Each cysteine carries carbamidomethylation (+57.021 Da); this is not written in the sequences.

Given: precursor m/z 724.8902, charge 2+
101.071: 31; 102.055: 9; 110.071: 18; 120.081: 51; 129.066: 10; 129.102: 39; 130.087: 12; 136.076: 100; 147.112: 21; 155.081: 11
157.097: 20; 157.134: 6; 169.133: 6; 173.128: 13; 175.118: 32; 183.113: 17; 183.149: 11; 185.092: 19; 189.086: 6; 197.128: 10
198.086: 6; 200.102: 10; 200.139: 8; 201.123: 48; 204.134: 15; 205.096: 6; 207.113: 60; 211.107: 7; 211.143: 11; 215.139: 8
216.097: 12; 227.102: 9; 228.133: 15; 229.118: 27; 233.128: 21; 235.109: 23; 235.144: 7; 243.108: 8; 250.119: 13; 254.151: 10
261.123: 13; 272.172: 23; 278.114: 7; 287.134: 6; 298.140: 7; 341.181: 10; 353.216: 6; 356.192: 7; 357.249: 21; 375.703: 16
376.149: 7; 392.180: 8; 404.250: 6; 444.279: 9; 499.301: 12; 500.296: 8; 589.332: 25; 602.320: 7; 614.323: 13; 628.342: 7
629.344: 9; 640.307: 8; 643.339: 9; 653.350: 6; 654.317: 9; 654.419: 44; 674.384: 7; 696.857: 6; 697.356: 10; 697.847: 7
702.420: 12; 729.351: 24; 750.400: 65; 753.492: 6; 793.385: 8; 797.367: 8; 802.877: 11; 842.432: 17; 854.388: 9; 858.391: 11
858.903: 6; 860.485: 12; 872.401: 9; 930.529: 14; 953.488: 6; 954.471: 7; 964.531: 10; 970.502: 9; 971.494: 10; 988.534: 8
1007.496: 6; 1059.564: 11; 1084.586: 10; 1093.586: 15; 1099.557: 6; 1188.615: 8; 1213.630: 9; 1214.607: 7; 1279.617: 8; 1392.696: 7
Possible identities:
* LNQYDLLGQSIGK (99%)
Modified residues: none | Molecular formula: C64H105N17O21 | Share of listed intensity explained: 26% | Cleavages seen: 8 of 12 | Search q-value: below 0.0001 | Organism: Homo sapiens | Order taken from the database: L1-N2, D5-L6, G8-Q9, S10-I11
Assignments: 101.071 immonium Q | 129.102 y1-H2O | 130.087 y1-NH3 | 136.076 immonium Y | 147.112 y1 | 200.139 a2 | 204.134 y2 | 211.107 b2-NH3 | 228.133 b2 | 356.192 b3 | 392.180 internal YDL | 404.250 y4 | 589.332 y6 | 602.320 y11-H2O++ | 702.420 y7 | 729.351 b6-H2O | 842.432 b7-H2O | 930.529 y9 | 1093.586 y10

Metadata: Sample origin: Homo sapiens. The sample: material: frontal cortex; clinical group: normal. Peptides were generated by digestion with trypsin. Acquired on Q Exactive HF with HCD.